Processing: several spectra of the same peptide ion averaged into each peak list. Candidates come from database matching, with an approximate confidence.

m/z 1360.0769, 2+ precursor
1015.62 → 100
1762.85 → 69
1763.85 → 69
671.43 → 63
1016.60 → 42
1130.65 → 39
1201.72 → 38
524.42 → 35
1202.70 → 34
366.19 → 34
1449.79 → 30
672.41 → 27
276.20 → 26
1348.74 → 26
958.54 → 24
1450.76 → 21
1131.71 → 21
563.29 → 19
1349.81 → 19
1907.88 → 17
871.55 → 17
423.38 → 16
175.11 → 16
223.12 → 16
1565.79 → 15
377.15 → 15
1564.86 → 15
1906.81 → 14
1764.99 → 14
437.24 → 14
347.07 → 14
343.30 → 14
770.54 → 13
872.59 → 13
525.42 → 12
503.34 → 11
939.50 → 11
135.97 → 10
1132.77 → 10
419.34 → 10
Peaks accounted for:
175.11 y1 +R
276.20 y2 +T
423.38 y3 +F
524.42 y4 +T
671.43 y5 +F
770.54 y6 +V
871.55 y7 +T
958.54 y8 +S
1015.62 y9 +G
1130.65 y10 +D
1201.72 y11 +A
1348.74 y12 +F
1449.79 y13 +T
1564.86 y14 +D
1762.85 y16 +PT
1906.81 y18 +GS
366.19 b3 +SYD
437.24 b4 +A
419.34 b4-H2O
939.50 b9-H2O
223.12 a2
135.97 imm Y
525.42 y4 M+1
672.41 y5 M+1
1016.60 y9 M+1
1131.71 y10 M+1
1202.70 y11 M+1
1349.81 y12 M+1
1450.76 y13 M+1
1565.79 y14 M+1
1763.85 y16 M+1
1907.88 y18 M+1
Possible identities:
  SYDAC[Carbamidomethyl]DTGSPTDTFADGSTVFTFTR [99%]
PTMs: carbamidomethylation on C5; Molecular formula: C116H167N29O45S; Explained intensity: 89%; Stretches of unproven order: S1-D3, C5-T7, G8-S9, P10-T11

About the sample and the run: organism=Zea mays. Which fragmentation method? HCD. The fragment scans are low resolution (about ±0.5 m/z).